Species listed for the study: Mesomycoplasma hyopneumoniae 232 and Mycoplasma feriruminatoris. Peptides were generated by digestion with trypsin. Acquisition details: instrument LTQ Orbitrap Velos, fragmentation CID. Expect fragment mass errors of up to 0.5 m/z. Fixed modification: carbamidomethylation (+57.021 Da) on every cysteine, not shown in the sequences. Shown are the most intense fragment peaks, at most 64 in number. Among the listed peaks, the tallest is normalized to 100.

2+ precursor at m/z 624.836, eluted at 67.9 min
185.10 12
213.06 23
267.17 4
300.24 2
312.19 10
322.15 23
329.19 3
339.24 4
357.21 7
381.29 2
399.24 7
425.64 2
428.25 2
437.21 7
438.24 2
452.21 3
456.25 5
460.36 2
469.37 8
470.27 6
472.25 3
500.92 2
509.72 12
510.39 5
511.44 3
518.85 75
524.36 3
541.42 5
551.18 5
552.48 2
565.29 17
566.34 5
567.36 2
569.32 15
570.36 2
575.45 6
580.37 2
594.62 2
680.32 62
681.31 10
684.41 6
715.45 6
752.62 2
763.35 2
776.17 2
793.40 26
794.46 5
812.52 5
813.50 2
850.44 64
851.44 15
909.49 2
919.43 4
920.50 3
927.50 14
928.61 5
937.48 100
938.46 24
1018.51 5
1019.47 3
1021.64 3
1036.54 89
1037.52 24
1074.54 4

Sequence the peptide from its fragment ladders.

From precursor m/z 624.836 and charge 2+, the neutral mass comes to 1247.657 Da.

y series, read from the C-terminus, starting from water plus a proton (19.018):
y2 322.15: +303.13 = a gap that may be F + R, or M(+15.99) + R (this step gives no order)
y3 437.21: +115.06 = D
y4 565.29: +128.08 = K/Q
y5 680.32: +115.03 = D
y6 793.40: +113.08 = L/I
y7 850.44: +57.04 = G
y8 937.48: +87.04 = S
y9 1036.54: +99.06 = V
Gap between the last y ion and the whole peptide (MH+): 212.12 = a gap that may be D + P, or L/I + V (this step gives no order)

b ladder as read from the N-terminus, with a proton (1.007) as the base:
b2 213.06: +212.05 = a gap that may be D + P, or L/I + V (this step gives no order)
b3 312.19: +99.13 = V
b4 399.24: +87.05 = S
b5 456.25: +57.01 = G
b6 569.32: +113.07 = L/I
b7 684.41: +115.09 = D
b8 812.52: +128.11 = K/Q
b9 927.50: +114.98 = D
b10 1074.54: +147.04 = F
Subtract the last b ion from the whole peptide (MH+, less water): 156.11 = R

Reading, N- to C-terminus: <212.05>VSGLD(K/Q)DFR (unresolved stretches are given as masses). Any L could be I.

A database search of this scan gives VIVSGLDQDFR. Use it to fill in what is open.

The gap of 212.05 is VI, calculated 212.152.
The whole peptide comes to 1247.651 Da, against 1247.657 measured.

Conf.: high
Fragment annotation: 322.15 y2; 437.21 y3; 565.29 y4; 680.32 y5; 793.40 y6; 850.44 y7; 937.48 y8; 469.37 y8++; 1036.54 y9; 518.85 y9++; 575.45 y10++; 213.06 b2; 312.19 b3; 399.24 b4; 456.25 b5; 569.32 b6; 684.41 b7; 812.52 b8; 927.50 b9; 1074.54 b10; 919.43 y8-H2O; 1018.51 y9-H2O; 509.72 y9-H2O++; 381.29 b4-H2O; 909.49 b9-H2O; 185.10 a2; 541.42 a6; 566.34 y4 isotope; 570.36 b6 isotope; 681.31 y5 isotope; 813.50 b8 isotope; 851.44 y7 isotope; 928.61 b9 isotope; 938.46 y8 isotope; 1037.52 y9 isotope